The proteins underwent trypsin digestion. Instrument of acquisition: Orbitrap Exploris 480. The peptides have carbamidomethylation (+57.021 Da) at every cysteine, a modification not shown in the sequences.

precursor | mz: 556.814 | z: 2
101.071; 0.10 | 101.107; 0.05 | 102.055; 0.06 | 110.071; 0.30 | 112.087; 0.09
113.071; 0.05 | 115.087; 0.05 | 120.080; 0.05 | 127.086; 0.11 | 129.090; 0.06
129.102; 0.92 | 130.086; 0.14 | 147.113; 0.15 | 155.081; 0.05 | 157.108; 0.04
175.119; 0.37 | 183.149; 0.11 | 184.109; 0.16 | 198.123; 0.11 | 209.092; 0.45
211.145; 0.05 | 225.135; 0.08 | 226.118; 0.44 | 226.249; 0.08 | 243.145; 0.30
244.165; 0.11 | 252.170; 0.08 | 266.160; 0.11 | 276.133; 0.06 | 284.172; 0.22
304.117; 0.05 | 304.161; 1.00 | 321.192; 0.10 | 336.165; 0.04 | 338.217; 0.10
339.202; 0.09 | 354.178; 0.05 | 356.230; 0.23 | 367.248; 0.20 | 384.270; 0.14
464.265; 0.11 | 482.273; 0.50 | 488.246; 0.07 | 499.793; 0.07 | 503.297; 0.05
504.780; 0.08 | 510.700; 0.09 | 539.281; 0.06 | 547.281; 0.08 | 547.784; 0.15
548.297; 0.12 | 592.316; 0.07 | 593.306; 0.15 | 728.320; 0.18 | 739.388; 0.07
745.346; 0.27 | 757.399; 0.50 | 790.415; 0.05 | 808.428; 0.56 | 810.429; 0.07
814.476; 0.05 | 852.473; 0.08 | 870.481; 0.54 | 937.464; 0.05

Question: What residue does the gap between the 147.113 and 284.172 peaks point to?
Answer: The separation is 137.059, consistent with histidine (H) at residue mass 137.059.

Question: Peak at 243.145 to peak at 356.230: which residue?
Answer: Observed 113.085, residue mass 113.084, matched to leucine or isoleucine (L/I).

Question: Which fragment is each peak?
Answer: 147.11 (y1), 284.17 (y2), 482.27 (y4), 757.40 (y6), 870.48 (y7), 499.79 (y8 2+), 243.15 (b2), 356.23 (b3), 503.30 (b4), 129.10 (y1-H2O), 130.09 (y1-NH3), 266.16 (y2-H2O), 464.27 (y4-H2O), 592.32 (y5-H2O), 593.31 (y5-NH3), 739.39 (y6-H2O), 852.47 (y7-H2O), 225.14 (b2-H2O), 226.12 (b2-NH3), 338.22 (b3-H2O), 339.20 (b3-NH3), 548.30 (prec-NH3 2+), 336.17 (int(PTH)), 101.07 (imm Q), 101.11 (imm K), 110.07 (imm H), 120.08 (imm F)

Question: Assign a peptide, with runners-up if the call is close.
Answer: NKLFQPTHK (prob. 99%)

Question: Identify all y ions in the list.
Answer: y1, y2, y4, y6, y7 and y8.

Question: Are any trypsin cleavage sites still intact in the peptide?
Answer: The number of missed sites is 1: after K2.

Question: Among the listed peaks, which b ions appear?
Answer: b2, b3 and b4.